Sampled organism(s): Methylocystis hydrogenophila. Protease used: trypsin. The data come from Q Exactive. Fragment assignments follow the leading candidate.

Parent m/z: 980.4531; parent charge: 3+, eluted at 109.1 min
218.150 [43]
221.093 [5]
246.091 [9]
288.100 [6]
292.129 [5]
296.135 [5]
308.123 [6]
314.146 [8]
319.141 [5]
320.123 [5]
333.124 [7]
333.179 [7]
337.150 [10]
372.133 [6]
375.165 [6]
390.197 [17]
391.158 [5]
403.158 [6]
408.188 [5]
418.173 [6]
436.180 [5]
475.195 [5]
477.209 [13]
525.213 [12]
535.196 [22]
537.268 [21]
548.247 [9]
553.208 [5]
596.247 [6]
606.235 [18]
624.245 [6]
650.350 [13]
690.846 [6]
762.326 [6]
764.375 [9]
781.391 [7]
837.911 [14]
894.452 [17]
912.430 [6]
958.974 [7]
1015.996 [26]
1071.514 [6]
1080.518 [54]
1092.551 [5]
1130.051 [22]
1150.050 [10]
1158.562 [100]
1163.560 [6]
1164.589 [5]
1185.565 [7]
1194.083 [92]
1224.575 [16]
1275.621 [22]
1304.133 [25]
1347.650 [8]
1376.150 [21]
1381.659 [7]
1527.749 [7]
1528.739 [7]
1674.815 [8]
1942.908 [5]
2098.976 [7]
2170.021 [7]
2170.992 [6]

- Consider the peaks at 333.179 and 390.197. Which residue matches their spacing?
  The two peaks differ by 57.018; this matches glycine (G), residue mass 57.021.

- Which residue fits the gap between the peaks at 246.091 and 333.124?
  Taking the difference yields 87.033, in agreement with serine (S), residue mass 87.032.

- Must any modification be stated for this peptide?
  No, none to report.

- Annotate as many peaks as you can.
  y2 at 218.150; int(GY) at 221.093; b3 at 246.091; int(GYA) at 292.129; int(SGY) at 308.123; int(FGD) at 320.123; b4 at 333.124; y3 at 333.179; b5-H2O at 372.133; y4 at 390.197; a6 at 525.213; b6-H2O at 535.196; y5 at 537.268; b6 at 553.208; a7 at 596.247; b7-H2O at 606.235; b7 at 624.245; y6 at 650.350; y12++ at 690.846; b9-H2O at 762.326; y13++ at 764.375; y7 at 781.391; y14++ at 837.911; y15++ at 894.452; y8 at 912.430; y16++ at 958.974; y17++ at 1015.996; y18-H2O++ at 1071.514; y18++ at 1080.518; y19++ at 1130.051; y20-NH3++ at 1150.050; y20++ at 1158.562; y21-NH3++ at 1185.565; y21++ at 1194.083; y11 at 1224.575; y22++ at 1275.621; y23++ at 1304.133; y24++ at 1347.650; y25++ at 1376.150; y13 at 1527.749; y14 at 1674.815

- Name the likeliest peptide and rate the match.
  GMGSGYAGVENELFFRPNTMMLFGDAK
Conf.: near certain

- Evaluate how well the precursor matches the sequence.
  Referenced to the computed m/z of 980.4557, the error is -2.6 ppm.

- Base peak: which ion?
  The signal at m/z 1158.562 corresponds to y20++, namely the last 20 residues (GVENELFFRPNTMMLFGDAK), charge 2+.

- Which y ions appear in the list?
  y2, y3, y4, y5, y6, y7, y8, y11, y12, y13, y14, y15, y16, y17, y18, y19, y20, y21, y22, y23, y24 and y25.

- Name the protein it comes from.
  NAD(P) transhydrogenase subunit beta (LMG27198_07560, A0A9W6LR01, Methylocystis echinoides), residues 427 to 453 (not unique: other genes encoding it, 2).